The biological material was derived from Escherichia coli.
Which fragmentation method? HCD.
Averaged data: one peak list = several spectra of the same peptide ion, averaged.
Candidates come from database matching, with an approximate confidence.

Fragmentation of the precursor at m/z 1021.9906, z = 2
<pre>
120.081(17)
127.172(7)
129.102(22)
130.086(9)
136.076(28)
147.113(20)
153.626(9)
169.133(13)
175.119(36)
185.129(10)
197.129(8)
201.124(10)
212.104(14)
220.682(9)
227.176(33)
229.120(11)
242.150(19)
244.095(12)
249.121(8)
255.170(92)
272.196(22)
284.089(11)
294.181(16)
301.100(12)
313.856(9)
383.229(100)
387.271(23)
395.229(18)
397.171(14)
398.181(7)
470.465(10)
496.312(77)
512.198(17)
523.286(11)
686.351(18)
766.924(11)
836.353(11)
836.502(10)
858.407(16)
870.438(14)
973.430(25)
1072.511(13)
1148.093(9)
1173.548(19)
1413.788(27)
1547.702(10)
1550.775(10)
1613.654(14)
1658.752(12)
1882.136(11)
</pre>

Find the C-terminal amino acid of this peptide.
K, lysine.

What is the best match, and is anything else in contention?
[Formyl]-LIQLMNETVDGDYQTFK [high]

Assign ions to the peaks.
147.113	y(1)
294.181	y(2)
395.229	y(3)
523.286	y(4)
686.351	y(5)
858.407	y(7)
973.430	y(8)
1173.548	y(10)
255.170	b(2)
383.229	b(3)
496.312	b(4)
870.438	b(7)
129.102	y(1)-H2O
130.086	y(1)-NH3
227.176	a(2)
201.124	int TV
242.150	int IQ
244.095	int NE
249.121	int TF
120.081	imm. F
136.076	imm. Y

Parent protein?
Pyruvate dehydrogenase E1 component (aceE, P0AFG8), residues 311 to 327.

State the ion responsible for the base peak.
The m/z 383.229 peak is b(3), meaning the first 3 residues (LIQ), charge 1+.

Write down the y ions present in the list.
y1, y2, y3, y4, y5, y7, y8 and y10.

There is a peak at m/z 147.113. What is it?
Ion: y(1). m/z: 147.113. Corresponds to the last residue (K), charge 1+.